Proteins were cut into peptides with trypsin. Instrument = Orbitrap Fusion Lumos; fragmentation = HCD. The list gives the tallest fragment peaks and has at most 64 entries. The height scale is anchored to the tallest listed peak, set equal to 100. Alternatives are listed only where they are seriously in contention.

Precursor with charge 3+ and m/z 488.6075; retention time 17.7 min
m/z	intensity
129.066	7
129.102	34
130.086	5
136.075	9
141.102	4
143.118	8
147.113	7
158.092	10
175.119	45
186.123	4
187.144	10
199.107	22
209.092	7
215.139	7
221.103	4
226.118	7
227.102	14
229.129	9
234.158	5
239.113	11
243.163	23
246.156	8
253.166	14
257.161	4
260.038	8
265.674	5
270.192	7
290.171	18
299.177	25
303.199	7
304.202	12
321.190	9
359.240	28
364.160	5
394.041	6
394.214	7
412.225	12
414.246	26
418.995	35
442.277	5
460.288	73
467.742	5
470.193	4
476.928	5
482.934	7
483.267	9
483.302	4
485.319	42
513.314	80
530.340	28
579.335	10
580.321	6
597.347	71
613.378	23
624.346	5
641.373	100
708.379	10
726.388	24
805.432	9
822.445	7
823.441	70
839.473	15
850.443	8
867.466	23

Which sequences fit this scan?
LRGSVQPEHTLAR
Assignment confidence: 0.99

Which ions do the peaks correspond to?
m/z 158.092: y1-NH3
m/z 175.119: y1
m/z 187.144: internal TL-CO
m/z 199.107: internal PE-CO
m/z 209.092: internal PE-H2O
m/z 215.139: internal TL
m/z 221.103: internal HT-H2O
m/z 226.118: internal QP
m/z 227.102: internal PE
m/z 229.129: y2-NH3
m/z 239.113: internal HT
m/z 246.156: y2
m/z 253.166: b2-NH3
m/z 257.161: b5^2+
m/z 270.192: b2
m/z 290.171: y5-H2O^2+
m/z 299.177: y5^2+
m/z 321.190: b6^2+
m/z 359.240: y3
m/z 364.160: internal PEH
m/z 412.225: y7^2+
m/z 414.246: b4
m/z 442.277: y4-H2O
m/z 460.288: y4
m/z 467.742: y8-NH3^2+
m/z 482.934: parent-NH3^3+
m/z 483.267: parent-NH3^3+ iso1
m/z 485.319: a5
m/z 513.314: b5
m/z 579.335: y5-H2O
m/z 580.321: y5-NH3
m/z 597.347: y5
m/z 613.378: a6
m/z 624.346: b6-NH3
m/z 641.373: b6
m/z 708.379: y6-H2O
m/z 726.388: y6
m/z 805.432: y7-H2O
m/z 823.441: y7
m/z 839.473: a8
m/z 850.443: b8-NH3
m/z 867.466: b8

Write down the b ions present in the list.
b2, b4, b5, b6 and b8.

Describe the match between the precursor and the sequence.
Computed m/z 488.6074, giving +0.1 ppm error.